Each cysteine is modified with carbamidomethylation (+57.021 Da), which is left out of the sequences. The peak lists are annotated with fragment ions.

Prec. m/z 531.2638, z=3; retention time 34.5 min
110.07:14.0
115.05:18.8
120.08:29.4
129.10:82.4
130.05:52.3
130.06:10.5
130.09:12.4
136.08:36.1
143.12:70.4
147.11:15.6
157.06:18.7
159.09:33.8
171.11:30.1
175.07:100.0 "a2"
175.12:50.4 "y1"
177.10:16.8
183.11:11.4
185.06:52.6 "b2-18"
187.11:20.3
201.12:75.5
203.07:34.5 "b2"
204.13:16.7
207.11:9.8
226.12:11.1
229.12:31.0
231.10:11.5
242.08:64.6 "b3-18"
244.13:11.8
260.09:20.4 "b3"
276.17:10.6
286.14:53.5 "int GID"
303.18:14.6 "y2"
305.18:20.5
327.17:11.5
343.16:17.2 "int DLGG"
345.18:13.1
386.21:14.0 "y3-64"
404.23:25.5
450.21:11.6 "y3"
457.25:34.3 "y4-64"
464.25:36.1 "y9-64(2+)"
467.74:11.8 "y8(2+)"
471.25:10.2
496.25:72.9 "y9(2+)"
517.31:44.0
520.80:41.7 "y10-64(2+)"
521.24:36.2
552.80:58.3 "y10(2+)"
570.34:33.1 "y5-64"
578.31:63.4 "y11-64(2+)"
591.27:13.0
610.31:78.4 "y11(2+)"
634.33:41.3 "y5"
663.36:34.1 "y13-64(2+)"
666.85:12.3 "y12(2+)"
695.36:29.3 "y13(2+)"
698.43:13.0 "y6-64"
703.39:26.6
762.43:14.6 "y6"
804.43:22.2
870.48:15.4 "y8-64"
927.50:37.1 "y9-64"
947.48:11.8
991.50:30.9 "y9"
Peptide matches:
1. DSGIDLGGDKLAM[+15.9949]QR, confident, 99%
Modified residues: oxidation on M13; Formula: C64H110N20O25S; Error: +1.5 ppm; Backbone bonds with an ion: 11 of 14; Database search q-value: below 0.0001; Organism: Phaeodactylum tricornutum; Observed mass: 1590.770 Da

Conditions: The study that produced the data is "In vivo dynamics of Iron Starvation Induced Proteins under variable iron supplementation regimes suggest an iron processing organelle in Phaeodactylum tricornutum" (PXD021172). The sample originates from Phaeodactylum tricornutum. For digestion, trypsin was used. Measurements were performed with Q Exactive Plus as the instrument.